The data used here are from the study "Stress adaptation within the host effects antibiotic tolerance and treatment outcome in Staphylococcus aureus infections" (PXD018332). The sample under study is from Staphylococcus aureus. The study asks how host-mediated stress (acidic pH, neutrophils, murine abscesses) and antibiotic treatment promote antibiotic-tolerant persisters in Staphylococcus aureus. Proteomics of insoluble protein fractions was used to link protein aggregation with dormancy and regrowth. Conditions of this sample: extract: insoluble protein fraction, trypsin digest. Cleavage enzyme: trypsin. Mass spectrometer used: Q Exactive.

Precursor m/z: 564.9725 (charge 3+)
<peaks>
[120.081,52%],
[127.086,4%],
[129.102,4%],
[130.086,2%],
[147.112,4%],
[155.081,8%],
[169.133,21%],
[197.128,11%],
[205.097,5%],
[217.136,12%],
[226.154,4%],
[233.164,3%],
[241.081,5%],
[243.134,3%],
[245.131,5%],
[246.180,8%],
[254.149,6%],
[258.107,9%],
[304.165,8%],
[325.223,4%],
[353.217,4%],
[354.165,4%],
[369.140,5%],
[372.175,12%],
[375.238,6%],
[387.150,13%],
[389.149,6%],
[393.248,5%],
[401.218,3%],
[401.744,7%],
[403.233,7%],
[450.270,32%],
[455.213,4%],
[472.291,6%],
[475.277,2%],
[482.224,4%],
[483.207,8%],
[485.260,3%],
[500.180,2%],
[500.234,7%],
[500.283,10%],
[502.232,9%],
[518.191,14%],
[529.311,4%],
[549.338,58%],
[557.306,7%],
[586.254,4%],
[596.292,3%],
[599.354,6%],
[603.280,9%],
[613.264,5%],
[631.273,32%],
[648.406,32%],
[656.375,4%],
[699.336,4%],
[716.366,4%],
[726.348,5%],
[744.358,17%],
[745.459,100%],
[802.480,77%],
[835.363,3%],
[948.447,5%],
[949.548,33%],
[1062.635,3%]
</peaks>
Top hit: IMQEEIFGPVVGFVK (confidence 99%)
Modified residues: none; Chemical formula: C80H125N17O21S; Precursor mass error: +0.0 ppm; Backbone bonds with an ion: 12 of 14; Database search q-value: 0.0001; Protein match: 1-pyrroline-5-carboxylate dehydrogenase (rocA, P63939); Residues: 411-425; Species: Staphylococcus aureus; Neutral mass: 1691.896 Da; Order not shown by the fragments: I1-M2, Q3-E4
Fragment ions: 120.08 (F immonium), 127.09 (internal GP-CO), 129.10 (y1-H2O), 130.09 (y1-NH3), 147.11 (y1), 155.08 (internal GP), 197.13 (y3^2+), 205.10 (internal FG), 217.14 (a2), 243.13 (internal EI), 245.13 (b2), 246.18 (y2), 254.15 (internal GPV), 258.11 (internal QE), 304.17 (internal VGF), 353.22 (internal GPVV), 354.17 (internal EEI-H2O), 369.14 (internal QEE-H2O), 372.18 (internal EEI), 375.24 (y3-H2O), 387.15 (internal QEE), 389.15 (internal MQE), 393.25 (y3), 401.22 (internal FGPV), 401.74 (y8^2+), 403.23 (internal VVGF), 450.27 (y4), 475.28 (y9^2+), 500.23 (internal QEEI), 500.28 (internal PVVGF), 502.23 (b4), 518.19 (internal MQEE), 549.34 (y5), 599.35 (internal PVVGFV), 603.28 (a5), 613.26 (b5-H2O), 631.27 (b5), 648.41 (y6), 716.37 (a6), 726.35 (b6-H2O), 744.36 (b6), 745.46 (y7), 802.48 (y8), 948.45 (b8), 949.55 (y9), 1062.64 (y10)